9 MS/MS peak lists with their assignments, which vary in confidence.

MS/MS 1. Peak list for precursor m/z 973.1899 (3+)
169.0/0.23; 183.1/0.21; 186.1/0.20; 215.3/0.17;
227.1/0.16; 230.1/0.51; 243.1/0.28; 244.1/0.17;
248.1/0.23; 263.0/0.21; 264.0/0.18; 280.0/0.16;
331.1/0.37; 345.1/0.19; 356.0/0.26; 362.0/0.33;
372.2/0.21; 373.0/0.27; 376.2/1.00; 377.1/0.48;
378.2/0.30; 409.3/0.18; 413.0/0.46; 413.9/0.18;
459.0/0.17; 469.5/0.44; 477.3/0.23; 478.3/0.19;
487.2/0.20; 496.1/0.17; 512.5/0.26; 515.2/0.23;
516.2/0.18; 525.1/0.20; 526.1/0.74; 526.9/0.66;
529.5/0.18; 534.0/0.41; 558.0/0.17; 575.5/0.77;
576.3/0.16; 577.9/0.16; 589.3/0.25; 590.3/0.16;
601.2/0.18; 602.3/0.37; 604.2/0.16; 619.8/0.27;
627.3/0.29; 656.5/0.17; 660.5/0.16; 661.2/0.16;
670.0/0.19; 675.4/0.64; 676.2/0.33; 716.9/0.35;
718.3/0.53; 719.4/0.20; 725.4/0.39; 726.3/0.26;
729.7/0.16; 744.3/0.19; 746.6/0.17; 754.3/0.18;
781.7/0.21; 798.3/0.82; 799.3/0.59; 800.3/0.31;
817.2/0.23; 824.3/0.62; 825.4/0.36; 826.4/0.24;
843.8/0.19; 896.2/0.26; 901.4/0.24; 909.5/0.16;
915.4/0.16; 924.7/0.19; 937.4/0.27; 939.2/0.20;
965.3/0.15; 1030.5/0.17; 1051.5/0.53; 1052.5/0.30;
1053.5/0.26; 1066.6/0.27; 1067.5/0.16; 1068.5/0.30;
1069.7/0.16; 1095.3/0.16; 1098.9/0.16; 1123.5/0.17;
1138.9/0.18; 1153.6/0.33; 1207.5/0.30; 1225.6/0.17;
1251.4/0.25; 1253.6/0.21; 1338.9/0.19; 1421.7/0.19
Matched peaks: 331.1 b1, 376.2 y1, 477.3 y2, 487.2 a3, 515.2 b3, 575.5 y8++, 675.4 y4, 676.2 y4 isotope, 725.4 b5, 744.3 y5-H3PO4, 798.3 b13++ or y13-H3PO4++, 824.3 b6, 825.4 b6 isotope, 937.4 b7 or y6-H2O, 1051.5 y8-H3PO4, 1066.6 b8, 1067.5 b8 isotope, 1123.5 b9, 1153.6 y19++, 1225.6 y10-H3PO4
Peptide matches:
1. [TMT6plex]-TPSPLVLEGTIEQSSPPLS[Phospho]PTTK[TMT6plex] [very high, 98%]

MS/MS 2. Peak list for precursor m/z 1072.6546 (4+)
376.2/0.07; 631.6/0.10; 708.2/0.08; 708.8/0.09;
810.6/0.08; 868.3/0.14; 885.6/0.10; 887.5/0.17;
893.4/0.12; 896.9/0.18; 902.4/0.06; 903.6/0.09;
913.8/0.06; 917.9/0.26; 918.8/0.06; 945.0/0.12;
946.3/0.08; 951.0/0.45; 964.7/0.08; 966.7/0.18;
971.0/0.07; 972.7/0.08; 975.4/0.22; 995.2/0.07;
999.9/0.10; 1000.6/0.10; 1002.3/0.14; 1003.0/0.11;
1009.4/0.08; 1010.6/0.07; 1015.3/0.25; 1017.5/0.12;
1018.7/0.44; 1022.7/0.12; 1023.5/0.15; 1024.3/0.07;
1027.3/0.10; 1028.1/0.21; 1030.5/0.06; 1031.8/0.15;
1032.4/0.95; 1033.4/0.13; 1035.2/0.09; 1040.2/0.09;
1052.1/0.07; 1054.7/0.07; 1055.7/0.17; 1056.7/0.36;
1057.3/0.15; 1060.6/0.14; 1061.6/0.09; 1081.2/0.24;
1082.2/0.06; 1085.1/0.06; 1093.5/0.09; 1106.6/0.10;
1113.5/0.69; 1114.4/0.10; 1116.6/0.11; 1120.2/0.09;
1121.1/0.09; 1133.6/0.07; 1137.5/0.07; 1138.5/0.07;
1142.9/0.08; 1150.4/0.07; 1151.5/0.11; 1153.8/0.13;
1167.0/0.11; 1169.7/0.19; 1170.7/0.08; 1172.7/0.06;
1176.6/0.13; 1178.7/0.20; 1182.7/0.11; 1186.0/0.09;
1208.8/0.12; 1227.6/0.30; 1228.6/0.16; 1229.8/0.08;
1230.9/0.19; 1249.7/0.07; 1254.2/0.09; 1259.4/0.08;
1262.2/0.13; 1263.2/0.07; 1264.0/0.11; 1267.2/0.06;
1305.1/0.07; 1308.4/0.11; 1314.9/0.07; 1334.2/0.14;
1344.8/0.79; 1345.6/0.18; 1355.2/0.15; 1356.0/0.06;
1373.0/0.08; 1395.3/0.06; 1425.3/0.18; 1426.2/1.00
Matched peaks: nothing assigned
Peptide matches: unassigned

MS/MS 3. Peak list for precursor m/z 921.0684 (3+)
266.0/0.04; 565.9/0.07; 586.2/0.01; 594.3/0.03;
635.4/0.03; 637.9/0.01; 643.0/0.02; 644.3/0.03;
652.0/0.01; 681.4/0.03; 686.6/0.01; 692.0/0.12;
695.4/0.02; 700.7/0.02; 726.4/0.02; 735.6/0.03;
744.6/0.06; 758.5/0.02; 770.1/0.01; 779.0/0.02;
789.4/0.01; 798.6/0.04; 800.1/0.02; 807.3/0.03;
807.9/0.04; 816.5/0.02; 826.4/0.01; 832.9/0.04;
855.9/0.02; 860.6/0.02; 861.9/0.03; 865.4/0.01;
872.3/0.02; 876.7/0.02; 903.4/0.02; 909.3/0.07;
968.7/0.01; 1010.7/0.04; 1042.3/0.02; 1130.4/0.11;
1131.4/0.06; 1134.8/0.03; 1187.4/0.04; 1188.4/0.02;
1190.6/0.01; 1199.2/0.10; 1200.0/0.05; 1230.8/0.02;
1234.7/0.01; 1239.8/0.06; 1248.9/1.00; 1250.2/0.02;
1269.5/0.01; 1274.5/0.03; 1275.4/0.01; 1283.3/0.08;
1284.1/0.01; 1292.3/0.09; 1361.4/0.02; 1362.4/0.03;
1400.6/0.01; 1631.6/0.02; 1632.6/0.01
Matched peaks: 266.0 y2, 565.9 y10++, 681.4 y13++, 692.0 b11-H2O++, 744.6 b12++, 807.3 b14-H2O++, 1010.7 b18++, 1042.3 b7, 1130.4 y10, 1131.4 y10 isotope, 1134.8 b20++, 1187.4 y11, 1188.4 y11 isotope, 1199.2 b21++, 1200.0 b22-H3PO4++, 1248.9 b22++, 1274.5 y12, 1275.4 y12 isotope, 1283.3 b23-H2O++, 1292.3 b23++, 1361.4 y13
Peptide matches:
1. [TMT6plex]-TLS[Phospho]QSSESGTLSSGPPGHTM[Oxidation]EVSC[Carbamidomethyl] [very low, 35%]
2. [TMT6plex]-TLSQS[Phospho]SESGTLSSGPPGHTM[Oxidation]EVSC[Carbamidomethyl] [very low, 30%]
3. [TMT6plex]-T[Phospho]LSQSSESGTLSSGPPGHTM[Oxidation]EVSC[Carbamidomethyl] [very low, 20%]
4. [TMT6plex]-TLSQSS[Phospho]ESGTLSSGPPGHTM[Oxidation]EVSC[Carbamidomethyl] [very low, 5%]

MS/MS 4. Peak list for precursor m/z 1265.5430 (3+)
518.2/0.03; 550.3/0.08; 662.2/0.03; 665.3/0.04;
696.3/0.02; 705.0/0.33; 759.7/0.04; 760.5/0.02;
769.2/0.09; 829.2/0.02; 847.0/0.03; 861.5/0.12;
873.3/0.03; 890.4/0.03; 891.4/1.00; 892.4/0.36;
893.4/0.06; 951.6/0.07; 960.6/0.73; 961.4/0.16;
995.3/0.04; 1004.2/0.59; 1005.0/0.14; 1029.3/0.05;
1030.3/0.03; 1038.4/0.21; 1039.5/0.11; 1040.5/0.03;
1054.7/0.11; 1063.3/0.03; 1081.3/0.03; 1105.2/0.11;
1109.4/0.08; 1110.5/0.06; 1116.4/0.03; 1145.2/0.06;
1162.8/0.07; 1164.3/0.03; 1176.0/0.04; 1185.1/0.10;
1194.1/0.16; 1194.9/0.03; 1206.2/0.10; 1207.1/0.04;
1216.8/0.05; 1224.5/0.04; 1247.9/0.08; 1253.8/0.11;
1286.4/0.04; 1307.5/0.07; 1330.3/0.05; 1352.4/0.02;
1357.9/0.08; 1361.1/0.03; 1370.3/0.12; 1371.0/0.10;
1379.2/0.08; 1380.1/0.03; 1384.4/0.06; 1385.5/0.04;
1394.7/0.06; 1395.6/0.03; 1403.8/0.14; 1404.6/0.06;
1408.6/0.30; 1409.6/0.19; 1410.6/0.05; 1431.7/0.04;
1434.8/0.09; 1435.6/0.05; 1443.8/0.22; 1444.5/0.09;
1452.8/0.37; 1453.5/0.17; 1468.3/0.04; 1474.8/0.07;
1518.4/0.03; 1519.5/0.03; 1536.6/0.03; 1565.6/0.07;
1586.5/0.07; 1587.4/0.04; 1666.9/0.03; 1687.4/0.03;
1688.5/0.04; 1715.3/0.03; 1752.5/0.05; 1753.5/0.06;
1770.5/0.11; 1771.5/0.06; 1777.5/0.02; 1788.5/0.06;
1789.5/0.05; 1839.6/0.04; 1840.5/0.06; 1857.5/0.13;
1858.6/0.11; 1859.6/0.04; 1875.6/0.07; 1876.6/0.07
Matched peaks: 550.3 y3, 662.2 b4-H3PO4, 665.3 y4, 705.0 y11++, 769.2 y12++, 829.2 b5-H2O, 861.5 y14++, 891.4 y6, 892.4 y6 isotope, 960.6 y16++, 1004.2 y17++, 1038.4 y7, 1039.5 y7 isotope, 1054.7 y18++, 1063.3 b7-H2O, 1081.3 b7, 1105.2 y19++, 1109.4 y8, 1110.5 y8 isotope, 1185.1 b20-H2O++, 1194.1 b20++, 1206.2 y21++, 1224.5 y9, 1370.3 b24-H2O++, 1379.2 b24++, 1384.4 b10, 1385.5 b10 isotope, 1403.8 b25-H3PO4++, 1408.6 y11, 1409.6 y11 isotope, 1443.8 b25-H2O++, 1452.8 b25++, 1474.8 y26++, 1536.6 y12, 1565.6 b27++, 1586.5 b12, 1587.4 b12 isotope, 1687.4 b13, 1770.5 b14-H2O, 1771.5 b14-H2O isotope, 1788.5 b14, 1789.5 b14 isotope, 1875.6 b15, 1876.6 b15 isotope
Peptide matches:
1. [TMT6plex]-TDS[Phospho]FSSM[Oxidation]TSDSDTTSPTGQQPSDAFPEDSSK[TMT6plex] [low, 55%]
2. [TMT6plex]-TDSFS[Phospho]SM[Oxidation]TSDSDTTSPTGQQPSDAFPEDSSK[TMT6plex] [very low, 20%]
3. [TMT6plex]-T[Phospho]DSFSSM[Oxidation]TSDSDTTSPTGQQPSDAFPEDSSK[TMT6plex] [very low, 10%]
4. [TMT6plex]-TDSFSS[Phospho]M[Oxidation]TSDSDTTSPTGQQPSDAFPEDSSK[TMT6plex] [very low, 5%]

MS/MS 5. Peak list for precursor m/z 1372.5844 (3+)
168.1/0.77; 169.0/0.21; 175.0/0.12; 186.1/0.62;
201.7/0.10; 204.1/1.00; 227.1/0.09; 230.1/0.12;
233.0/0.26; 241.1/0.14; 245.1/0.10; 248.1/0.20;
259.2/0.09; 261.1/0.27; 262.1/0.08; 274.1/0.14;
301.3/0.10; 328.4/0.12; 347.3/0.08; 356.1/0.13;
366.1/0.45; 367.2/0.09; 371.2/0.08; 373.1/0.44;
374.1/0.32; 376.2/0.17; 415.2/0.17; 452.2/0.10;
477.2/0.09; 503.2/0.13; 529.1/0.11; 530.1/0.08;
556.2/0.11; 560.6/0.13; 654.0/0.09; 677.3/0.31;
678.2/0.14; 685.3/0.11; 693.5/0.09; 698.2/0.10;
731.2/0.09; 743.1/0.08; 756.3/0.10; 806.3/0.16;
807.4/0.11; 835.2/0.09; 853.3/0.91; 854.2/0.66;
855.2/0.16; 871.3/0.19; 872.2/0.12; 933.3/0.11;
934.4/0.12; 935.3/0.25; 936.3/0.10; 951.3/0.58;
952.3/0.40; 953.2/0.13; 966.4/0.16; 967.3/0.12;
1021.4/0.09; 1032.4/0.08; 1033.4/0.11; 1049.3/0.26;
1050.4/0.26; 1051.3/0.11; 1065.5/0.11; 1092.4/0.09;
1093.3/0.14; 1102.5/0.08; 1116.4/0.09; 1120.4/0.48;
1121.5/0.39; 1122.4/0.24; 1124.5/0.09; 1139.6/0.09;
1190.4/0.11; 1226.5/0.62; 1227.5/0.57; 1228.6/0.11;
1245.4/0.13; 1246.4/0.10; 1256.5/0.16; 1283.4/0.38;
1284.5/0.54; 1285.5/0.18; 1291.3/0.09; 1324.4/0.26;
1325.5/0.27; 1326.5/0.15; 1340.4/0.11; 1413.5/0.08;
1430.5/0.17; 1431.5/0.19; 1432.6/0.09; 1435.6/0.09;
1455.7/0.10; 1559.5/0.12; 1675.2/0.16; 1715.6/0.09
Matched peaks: 175.0 y1, 356.1 y3-NH3, 373.1 y3, 415.2 b2, 556.2 y5-H3PO4, 654.0 y5, 677.3 b4, 678.2 b4 isotope, 685.3 y6-H3PO4, 756.3 y7-H3PO4, 806.3 b5, 853.3 y8-H3PO4, 854.2 y7, 855.2 y7 isotope, 935.3 b6, 936.3 b6 isotope, 951.3 y8, 952.3 y8 isotope, 966.4 y9-H3PO4, 967.3 y9-H3PO4 isotope, 1021.4 a7, 1049.3 b7, 1092.4 y19++, 1120.4 b8, 1121.5 b8 isotope, 1226.5 y11-H3PO4, 1283.4 b9, 1324.4 y11, 1325.5 y11 isotope, 1430.5 b10, 1431.5 b10 isotope, 1559.5 b11
Peptide matches:
1. [TMT6plex]-ANFDEENAYFEDEEEDSSNVDLPYIPAENS[Phospho]PTR [very high, 99%]

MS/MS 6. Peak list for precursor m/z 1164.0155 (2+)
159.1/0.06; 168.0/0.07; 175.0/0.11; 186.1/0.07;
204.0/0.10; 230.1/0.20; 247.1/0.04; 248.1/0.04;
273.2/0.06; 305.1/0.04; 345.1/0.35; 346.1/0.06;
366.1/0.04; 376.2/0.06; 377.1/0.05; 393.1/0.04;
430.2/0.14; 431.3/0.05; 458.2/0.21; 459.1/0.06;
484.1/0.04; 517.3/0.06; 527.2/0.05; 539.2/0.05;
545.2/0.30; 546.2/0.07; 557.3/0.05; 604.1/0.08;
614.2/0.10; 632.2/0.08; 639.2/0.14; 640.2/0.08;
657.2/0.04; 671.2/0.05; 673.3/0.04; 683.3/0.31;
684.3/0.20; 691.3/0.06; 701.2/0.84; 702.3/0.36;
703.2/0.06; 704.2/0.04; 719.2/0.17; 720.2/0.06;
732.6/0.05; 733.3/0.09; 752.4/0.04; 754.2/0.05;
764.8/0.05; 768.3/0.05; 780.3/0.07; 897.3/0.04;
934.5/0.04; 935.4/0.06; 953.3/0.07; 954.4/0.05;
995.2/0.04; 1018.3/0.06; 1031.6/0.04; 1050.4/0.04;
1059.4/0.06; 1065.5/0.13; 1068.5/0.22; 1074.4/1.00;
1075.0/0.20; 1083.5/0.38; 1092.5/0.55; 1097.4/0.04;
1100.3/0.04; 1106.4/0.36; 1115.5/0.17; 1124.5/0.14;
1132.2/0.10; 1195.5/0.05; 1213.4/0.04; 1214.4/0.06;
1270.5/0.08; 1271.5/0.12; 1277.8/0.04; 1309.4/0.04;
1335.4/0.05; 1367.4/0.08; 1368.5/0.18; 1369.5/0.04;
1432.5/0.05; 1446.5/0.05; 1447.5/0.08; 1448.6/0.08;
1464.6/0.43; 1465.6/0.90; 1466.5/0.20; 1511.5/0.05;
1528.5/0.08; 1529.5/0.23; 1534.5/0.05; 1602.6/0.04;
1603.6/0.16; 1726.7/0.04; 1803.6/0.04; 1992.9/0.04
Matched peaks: 175.0 y1, 305.1 y2-NH3, 345.1 b1, 376.2 y3-NH3, 393.1 y3, 430.2 a2, 458.2 b2, 459.1 b2 isotope, 517.3 a3, 527.2 b3-H2O, 539.2 y4-NH3, 545.2 b3, 546.2 b3 isotope, 604.1 a4, 614.2 b4-H2O, 632.2 b4, 639.2 y10++, 701.2 b5-H3PO4, 702.3 b5-H3PO4 isotope, 764.8 y13++, 935.4 y16++, 1050.4 b8, 1115.5 p-H3PO4++, 1367.4 b11, 1528.5 y13
Peptide matches:
1. [TMT6plex]-DLSSS[Phospho]PPGPYGQEM[Oxidation]YAFR [high, 95%]

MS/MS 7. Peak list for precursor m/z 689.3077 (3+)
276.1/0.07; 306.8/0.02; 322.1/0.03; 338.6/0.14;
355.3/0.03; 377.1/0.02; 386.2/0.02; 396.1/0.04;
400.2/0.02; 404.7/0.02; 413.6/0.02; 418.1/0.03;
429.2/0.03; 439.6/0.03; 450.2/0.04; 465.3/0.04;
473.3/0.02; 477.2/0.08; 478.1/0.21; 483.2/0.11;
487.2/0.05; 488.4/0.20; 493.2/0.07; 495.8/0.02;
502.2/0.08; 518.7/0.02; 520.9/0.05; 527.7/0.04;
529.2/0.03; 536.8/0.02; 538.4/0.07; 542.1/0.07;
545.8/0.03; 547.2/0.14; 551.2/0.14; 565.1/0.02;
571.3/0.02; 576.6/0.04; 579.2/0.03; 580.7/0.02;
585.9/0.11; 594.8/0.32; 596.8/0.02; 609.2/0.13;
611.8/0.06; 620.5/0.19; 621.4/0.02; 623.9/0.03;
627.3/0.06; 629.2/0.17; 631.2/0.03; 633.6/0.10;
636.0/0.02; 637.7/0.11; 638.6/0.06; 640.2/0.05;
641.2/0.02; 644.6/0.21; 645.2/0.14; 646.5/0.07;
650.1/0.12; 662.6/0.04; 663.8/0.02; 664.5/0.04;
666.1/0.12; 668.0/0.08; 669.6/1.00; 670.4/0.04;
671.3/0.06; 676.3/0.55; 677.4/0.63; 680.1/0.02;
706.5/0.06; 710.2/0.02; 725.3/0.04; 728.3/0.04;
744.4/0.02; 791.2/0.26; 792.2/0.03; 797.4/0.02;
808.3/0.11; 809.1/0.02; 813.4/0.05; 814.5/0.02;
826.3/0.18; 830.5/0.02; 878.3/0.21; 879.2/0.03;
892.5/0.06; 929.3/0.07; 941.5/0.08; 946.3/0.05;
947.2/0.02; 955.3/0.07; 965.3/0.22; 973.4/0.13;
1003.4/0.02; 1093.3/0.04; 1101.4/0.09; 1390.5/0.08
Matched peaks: 322.1 y2, 338.6 y5++, 396.1 y6++, 439.6 y7++, 450.2 y3, 483.2 y8++, 502.2 b7-H3PO4++, 545.8 b8-H3PO4++, 547.2 y9++, 551.2 b7++, 579.2 y4, 585.9 b8-H2O++, 594.8 b8++, 620.5 y10++, 627.3 b4-H3PO4, 629.2 b9-H2O++, 671.3 y11++, 676.3 y5, 725.3 b4, 728.3 b5-H3PO4, 791.2 y6, 792.2 y6 isotope, 808.3 b5-H2O, 809.1 b5-H2O isotope, 826.3 b5, 878.3 y7, 879.2 y7 isotope, 946.3 b14++, 955.3 b6-H2O, 965.3 y8, 973.4 b6, 1003.4 b7-H3PO4, 1093.3 y9, 1101.4 b7, 1390.5 b10
Peptide matches:
1. [TMT6plex]-QS[Phospho]SLTFQSSDPEQM[Oxidation]R [low, 60%]
2. [TMT6plex]-QSS[Phospho]LTFQSSDPEQM[Oxidation]R [very low, 35%]

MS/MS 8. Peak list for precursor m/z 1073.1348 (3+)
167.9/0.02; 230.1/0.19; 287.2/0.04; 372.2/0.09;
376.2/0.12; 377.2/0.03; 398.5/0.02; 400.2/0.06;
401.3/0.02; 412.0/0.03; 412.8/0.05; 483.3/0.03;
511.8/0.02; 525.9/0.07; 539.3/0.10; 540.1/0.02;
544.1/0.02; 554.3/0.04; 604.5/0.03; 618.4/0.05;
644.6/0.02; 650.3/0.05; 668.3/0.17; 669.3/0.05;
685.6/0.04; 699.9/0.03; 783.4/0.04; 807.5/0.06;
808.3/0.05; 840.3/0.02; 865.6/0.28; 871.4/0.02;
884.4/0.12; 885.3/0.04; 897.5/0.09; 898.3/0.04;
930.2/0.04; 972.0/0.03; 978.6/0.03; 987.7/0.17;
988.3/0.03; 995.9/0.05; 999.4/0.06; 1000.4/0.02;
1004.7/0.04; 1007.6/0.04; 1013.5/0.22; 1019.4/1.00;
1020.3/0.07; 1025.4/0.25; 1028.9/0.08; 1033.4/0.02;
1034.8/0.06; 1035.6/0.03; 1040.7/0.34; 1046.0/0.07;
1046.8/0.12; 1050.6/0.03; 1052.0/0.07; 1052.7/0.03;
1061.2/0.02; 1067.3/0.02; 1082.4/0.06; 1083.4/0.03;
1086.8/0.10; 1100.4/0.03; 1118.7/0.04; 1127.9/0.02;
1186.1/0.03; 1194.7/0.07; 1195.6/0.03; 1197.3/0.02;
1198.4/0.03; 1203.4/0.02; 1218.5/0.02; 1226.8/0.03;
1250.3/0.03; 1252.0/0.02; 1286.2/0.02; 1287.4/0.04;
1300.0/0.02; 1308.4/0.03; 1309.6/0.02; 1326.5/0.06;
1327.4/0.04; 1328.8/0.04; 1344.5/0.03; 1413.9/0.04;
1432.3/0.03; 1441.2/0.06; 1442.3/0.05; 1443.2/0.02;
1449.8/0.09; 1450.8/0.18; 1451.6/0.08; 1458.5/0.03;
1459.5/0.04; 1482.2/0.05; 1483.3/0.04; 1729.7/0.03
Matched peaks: 287.2 b1, 372.2 a2, 376.2 y1, 377.2 y1 isotope, 400.2 b2, 401.3 b2 isotope, 539.3 y2, 540.1 y2 isotope, 618.4 b4, 668.3 y3, 669.3 y3 isotope, 783.4 y4, 871.4 b7-NH3, 884.4 y5, 885.3 y5 isotope, 897.5 b15++, 999.4 y6, 1000.4 y6 isotope, 1019.4 b17++, 1040.7 p-H3PO4+++, 1061.2 b18-H3PO4++, 1082.4 y7-H3PO4, 1083.4 y7-H3PO4 isotope, 1118.7 b19-H3PO4++, 1197.3 y8-H3PO4, 1326.5 y9-H3PO4, 1327.4 y9-H3PO4 isotope
Peptide matches:
1. [TMT6plex]-GLM[Oxidation]AGGRPEGQYSEDEDT[Phospho]DTDEYK[TMT6plex] [high, 90%]
2. [TMT6plex]-GLM[Oxidation]AGGRPEGQYS[Phospho]EDEDTDTDEYK[TMT6plex] [very low, 10%]

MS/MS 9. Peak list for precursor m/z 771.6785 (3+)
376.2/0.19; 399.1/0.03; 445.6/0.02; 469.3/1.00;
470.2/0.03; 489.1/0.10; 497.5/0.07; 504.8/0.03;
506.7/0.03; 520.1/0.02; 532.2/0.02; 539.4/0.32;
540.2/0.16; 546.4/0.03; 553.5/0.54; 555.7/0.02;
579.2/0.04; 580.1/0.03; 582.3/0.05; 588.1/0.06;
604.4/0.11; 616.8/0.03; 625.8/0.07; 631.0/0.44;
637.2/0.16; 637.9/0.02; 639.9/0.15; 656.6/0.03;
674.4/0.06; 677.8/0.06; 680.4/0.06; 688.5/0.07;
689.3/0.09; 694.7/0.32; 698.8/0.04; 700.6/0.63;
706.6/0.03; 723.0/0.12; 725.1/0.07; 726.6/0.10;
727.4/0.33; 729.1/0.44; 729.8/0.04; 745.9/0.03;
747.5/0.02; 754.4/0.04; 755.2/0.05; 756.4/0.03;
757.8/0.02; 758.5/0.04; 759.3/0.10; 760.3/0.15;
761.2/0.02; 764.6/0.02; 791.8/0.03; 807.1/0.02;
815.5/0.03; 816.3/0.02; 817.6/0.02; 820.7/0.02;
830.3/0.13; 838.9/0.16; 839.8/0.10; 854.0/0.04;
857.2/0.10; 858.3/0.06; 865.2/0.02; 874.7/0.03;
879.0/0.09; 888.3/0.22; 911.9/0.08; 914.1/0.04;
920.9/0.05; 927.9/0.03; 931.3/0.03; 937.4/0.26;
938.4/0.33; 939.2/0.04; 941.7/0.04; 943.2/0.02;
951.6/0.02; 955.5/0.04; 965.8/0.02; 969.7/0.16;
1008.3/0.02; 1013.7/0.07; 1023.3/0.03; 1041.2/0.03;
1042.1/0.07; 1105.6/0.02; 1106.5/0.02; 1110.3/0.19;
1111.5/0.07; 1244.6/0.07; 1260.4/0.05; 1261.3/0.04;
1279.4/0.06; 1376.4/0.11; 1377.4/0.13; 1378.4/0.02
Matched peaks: 376.2 y1, 469.3 y5++, 489.1 b3, 539.4 y2, 553.5 y7++, 604.4 b10-H3PO4++, 637.2 y8++, 639.9 b11-H3PO4++, 729.1 y10++, 759.3 b6-H3PO4, 838.9 b14-H3PO4++, 857.2 b6, 858.3 b6 isotope, 879.0 b14-H2O++, 888.3 b14++, 937.4 y5, 943.2 b8-H3PO4, 969.7 b15++, 1105.6 y7, 1110.3 b9-H3PO4, 1111.5 b9-H3PO4 isotope, 1376.4 b11
Peptide matches:
1. [TMT6plex]-ATSS[Phospho]SNPSS[Phospho]PAPDWYK[TMT6plex] [low, 40%]
2. [TMT6plex]-ATSSS[Phospho]NPSS[Phospho]PAPDWYK[TMT6plex] [very low, 20%]
3. [TMT6plex]-ATS[Phospho]SSNPSS[Phospho]PAPDWYK[TMT6plex] [very low, 15%]
4. [TMT6plex]-AT[Phospho]SSSNPSS[Phospho]PAPDWYK[TMT6plex] [very low, 10%]

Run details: Sample: Homo sapiens. The study asks how the liver proteome and phosphoproteome change when chronic hepatitis C is treated with direct-acting antivirals. Paired liver biopsies from 8 patients, taken before and immediately after treatment, were TMT-labelled and analysed for global proteins and phosphopeptides. Lysates reduced, alkylated, methanol/chloroform precipitated, LysC/trypsin digested, TMT10plex labelled, pooled; Fe-NTA phosphopeptide enrichment; nanoLC C18 Orbitrap, SPS-MS3 (HCD) and a second HCD-MS2 ion-trap analysis. Instrument for these spectra: Orbitrap Fusion. MS2 resolution: low (0.5 m/z tolerance).